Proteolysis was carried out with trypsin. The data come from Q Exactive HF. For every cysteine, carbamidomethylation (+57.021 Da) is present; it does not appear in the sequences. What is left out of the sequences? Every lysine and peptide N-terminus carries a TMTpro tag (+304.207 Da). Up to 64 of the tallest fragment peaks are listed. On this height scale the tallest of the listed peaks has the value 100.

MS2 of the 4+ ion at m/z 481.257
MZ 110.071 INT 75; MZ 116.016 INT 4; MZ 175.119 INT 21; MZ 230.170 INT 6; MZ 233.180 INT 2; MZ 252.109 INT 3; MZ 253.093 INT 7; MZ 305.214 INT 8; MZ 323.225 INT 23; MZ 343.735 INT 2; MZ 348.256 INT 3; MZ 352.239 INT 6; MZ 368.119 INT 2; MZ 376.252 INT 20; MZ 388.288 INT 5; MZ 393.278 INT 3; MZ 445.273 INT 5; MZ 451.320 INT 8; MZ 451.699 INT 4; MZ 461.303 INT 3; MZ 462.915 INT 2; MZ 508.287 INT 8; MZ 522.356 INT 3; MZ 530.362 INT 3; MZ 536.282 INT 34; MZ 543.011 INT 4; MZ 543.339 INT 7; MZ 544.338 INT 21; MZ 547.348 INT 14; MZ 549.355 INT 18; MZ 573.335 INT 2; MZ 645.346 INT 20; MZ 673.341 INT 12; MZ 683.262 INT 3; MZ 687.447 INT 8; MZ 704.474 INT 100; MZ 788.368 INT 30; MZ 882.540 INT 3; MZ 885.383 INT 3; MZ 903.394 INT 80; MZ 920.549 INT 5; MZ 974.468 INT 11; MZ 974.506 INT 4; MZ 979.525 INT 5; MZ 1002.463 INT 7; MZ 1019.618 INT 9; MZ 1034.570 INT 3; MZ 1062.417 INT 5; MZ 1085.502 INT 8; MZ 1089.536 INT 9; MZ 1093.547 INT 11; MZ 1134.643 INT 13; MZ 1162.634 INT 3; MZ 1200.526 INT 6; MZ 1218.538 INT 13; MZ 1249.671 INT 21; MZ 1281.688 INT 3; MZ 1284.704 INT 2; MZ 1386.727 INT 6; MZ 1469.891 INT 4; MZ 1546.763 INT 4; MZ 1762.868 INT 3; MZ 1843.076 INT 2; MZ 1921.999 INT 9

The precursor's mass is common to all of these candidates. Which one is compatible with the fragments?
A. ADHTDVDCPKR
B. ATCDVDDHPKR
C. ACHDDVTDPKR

Answer: C
Per candidate, the matched b and y ions number 6 for A, 5 for B and 16 for C.

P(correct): 99%
Identified fragments:
175.119,y1
704.474,y3
920.549,y5
1019.618,y6
1134.643,y7
1249.671,y8
1386.727,y9
462.915,y9(3+)
1546.763,y10
376.252,b1
536.282,b2
673.341,b3
788.368,b4
903.394,b5
1002.463,b6
1218.538,b8
687.447,y3-17
885.383,b5-18
1085.502,b7-18
1200.526,b8-18
348.256,a1
508.287,a2
645.346,a3
974.468,a6
1921.999,prec
253.093,internal HD
368.119,internal HDD
530.362,internal PK
110.071,imm. H
305.214,whole tag